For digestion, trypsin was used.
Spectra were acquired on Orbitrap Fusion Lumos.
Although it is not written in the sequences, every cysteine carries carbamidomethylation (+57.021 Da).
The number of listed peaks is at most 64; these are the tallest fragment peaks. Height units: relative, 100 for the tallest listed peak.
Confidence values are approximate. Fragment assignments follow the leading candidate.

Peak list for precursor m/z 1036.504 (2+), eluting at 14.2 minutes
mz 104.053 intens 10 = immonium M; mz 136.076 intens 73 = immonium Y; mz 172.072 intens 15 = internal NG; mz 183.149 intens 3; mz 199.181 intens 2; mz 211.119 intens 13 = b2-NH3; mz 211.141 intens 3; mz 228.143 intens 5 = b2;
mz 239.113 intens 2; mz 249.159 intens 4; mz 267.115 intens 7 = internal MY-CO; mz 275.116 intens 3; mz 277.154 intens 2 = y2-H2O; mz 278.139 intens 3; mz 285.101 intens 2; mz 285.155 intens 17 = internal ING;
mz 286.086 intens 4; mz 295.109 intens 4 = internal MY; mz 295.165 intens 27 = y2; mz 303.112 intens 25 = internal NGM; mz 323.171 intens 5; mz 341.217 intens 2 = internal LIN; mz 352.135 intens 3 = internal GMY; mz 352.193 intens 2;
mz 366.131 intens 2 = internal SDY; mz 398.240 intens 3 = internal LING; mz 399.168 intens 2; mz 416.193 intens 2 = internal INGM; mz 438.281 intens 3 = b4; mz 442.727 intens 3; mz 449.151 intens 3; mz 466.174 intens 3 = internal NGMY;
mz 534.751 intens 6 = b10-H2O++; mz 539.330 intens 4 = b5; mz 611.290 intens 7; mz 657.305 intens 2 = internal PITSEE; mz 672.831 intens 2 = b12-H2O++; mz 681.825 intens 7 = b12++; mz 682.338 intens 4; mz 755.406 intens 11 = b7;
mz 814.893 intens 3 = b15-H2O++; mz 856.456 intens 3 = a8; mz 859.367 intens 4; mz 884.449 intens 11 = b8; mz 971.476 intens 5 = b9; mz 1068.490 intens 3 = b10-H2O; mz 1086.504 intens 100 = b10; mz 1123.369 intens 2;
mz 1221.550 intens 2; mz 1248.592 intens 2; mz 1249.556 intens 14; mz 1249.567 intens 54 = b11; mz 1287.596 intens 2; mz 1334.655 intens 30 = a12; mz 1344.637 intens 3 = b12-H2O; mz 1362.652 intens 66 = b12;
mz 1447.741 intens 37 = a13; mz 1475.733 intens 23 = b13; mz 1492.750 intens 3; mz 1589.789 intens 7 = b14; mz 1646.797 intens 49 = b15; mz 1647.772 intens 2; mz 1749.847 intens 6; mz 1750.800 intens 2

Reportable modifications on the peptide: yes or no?
No.

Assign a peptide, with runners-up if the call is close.
ARPITSEESDYLINGMYL
P(correct): 99%

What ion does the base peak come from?
m/z 1086.504 is b10: the first 10 residues (ARPITSEESD), charge 1+.

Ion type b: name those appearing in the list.
b2, b4, b5, b7, b8, b9, b10, b11, b12, b13, b14 and b15.

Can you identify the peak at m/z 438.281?
m/z 438.281, ion b4, the first 4 residues (ARPI), charge 1+.

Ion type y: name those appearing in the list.
y2.